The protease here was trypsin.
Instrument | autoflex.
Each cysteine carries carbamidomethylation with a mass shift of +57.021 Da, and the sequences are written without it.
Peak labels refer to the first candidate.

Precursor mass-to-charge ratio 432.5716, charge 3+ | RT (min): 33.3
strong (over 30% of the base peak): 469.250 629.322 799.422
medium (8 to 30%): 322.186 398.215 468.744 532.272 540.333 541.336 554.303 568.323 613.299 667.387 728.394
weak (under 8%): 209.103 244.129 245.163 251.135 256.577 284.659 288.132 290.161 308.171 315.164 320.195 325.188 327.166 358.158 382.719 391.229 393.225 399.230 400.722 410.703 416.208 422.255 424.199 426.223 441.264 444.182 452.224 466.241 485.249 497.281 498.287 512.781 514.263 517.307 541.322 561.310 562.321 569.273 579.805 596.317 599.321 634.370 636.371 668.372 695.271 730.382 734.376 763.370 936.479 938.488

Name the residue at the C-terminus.
R = arginine.

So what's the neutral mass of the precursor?
A neutral mass of 1294.693 Da follows from (m/z − 1.00728) × 3.

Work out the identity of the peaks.
internal HA = 209.103, b5 2+ = 284.659, internal HAV = 308.171, y5 2+ = 315.164, internal IHA = 322.186, b6-H2O 2+ = 325.188, internal VEE = 358.158, b7 2+ = 382.719, internal FIH = 398.215, y8 2+ = 468.744, internal FIHA = 469.250, b4 = 497.281, y4-H2O = 514.263, y4 = 532.272, b10 2+ = 561.310, b5 = 568.323, y5 = 629.322, b6 = 667.387, y6 = 728.394, y7 = 799.422, y8 = 936.479

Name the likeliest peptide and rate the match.
* VFIHAVPVEER | 99%